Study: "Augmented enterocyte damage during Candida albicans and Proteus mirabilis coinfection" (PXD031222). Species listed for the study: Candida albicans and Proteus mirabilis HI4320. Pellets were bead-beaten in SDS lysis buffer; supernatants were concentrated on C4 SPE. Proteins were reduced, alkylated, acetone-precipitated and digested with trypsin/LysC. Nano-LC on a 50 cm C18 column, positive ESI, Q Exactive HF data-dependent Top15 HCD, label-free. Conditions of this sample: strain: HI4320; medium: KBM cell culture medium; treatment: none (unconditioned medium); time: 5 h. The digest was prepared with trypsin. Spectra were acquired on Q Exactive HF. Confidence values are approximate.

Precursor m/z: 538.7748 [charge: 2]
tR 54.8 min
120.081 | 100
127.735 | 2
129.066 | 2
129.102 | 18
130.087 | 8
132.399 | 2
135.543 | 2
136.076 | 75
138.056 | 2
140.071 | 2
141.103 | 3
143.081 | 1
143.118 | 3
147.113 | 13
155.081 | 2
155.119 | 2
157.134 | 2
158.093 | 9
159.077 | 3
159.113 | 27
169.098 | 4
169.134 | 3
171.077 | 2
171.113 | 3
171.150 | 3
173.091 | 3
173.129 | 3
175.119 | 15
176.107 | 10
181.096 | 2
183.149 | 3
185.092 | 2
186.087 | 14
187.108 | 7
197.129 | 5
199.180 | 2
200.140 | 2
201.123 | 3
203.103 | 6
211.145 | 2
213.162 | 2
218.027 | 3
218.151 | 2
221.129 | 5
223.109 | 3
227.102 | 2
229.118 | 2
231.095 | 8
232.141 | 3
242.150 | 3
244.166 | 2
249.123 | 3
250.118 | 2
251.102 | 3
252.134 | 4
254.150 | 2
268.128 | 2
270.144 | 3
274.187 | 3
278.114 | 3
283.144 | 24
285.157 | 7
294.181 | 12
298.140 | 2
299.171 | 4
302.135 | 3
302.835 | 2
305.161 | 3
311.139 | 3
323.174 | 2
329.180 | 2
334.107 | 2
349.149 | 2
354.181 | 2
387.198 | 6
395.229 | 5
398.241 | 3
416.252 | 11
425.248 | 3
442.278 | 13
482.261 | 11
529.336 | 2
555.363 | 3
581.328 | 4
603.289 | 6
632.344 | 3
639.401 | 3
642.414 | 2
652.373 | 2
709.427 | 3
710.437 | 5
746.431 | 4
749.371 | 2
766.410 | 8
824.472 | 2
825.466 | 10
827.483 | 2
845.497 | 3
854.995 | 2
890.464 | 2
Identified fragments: 147.11 [y1 +K] | 294.18 [y2 +F] | 395.23 [y3 +T] | 482.26 [y4 +S] | 581.33 [y5 +V] | 766.41 [y7 +NA] | 311.14 [b2 +FY] | 129.10 [y1-H2O] | 130.09 [y1-NH3] | 283.14 [a2] | 143.12 [internal AV-CO] | 158.09 [internal NA-CO] | 159.11 [internal VS-CO] | 169.10 [internal VS-H2O] | 171.11 [internal AV] | 186.09 [internal NA] | 187.11 [internal VS] | 221.13 [internal TF-CO] | 249.12 [internal TF] | 250.12 [internal YN-CO] | 278.11 [internal YN] | 285.16 [internal NAV] | 349.15 [internal YNA] | 120.08 [immonium F] | 136.08 [immonium Y]
Sequence: FYNAVSTFK (firm)
Modifications: none; Taxon: Proteus mirabilis; Residues the ladder does not order: F1-Y2, N3-A4